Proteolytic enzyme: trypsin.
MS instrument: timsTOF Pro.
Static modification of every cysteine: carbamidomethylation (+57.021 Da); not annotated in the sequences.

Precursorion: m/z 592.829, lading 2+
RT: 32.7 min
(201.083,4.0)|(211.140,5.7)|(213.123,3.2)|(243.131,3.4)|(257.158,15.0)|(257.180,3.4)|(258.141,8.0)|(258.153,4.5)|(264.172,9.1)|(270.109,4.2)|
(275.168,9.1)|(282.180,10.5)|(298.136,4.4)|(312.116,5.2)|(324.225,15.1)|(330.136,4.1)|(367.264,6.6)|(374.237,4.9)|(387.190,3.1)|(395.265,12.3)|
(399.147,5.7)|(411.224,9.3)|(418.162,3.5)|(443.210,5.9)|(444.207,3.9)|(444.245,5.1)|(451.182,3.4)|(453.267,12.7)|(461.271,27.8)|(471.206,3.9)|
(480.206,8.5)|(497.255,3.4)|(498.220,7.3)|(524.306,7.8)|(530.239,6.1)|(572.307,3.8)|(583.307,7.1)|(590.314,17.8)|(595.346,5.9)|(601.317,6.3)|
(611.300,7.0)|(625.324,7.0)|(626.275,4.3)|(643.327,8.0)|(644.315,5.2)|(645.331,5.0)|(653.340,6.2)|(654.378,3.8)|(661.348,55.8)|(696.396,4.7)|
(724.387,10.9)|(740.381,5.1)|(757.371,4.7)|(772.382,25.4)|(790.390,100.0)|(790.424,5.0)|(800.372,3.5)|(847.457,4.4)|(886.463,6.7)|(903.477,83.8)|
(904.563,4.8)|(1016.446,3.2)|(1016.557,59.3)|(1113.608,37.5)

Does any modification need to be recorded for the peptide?
No, none to report.

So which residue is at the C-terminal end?
The residue is lysine (K).

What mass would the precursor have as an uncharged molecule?
1183.643 Da, i.e. (m/z − 1.00728) × 2.

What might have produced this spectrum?
1. APLIEAESVQK (0.99)

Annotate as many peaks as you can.
- 790.390: y7
- 903.477: y8
- 1016.557: y9
- 661.348: y6
- 1113.608: y10
- 461.271: y4
- 772.382: y7-18
- 590.314: y5
- 324.225: int(PLI)
- 257.158: y2-18
- 453.267: int(PLIE)
- 395.265: b4
- 724.387: b7
- 282.180: b3
- 264.172: b3-18
- 275.168: y2
- 258.141: y2-17
- 524.306: b5
- 443.210: int(IEAE)
- 595.346: b6
- 644.315: y6-17
- 444.245: y4-17
- 374.237: y3
- 444.207: int(ESVQ)
- 572.307: y5-18
- 243.131: int(IE)
- 387.190: y7-17^2

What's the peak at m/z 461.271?
You are looking at y4 at m/z 461.271, which corresponds to the last 4 residues (SVQK), charge 1+.

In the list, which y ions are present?
y2, y3, y4, y5, y6, y7, y8, y9 and y10.

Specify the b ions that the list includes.
b3, b4, b5, b6 and b7.

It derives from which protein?
Alpha-2-macroglobulin-like (LOC113115108, A0A6P6QY51, Carassius auratus), residues 117 to 127; number of other genes with the same peptide: 4.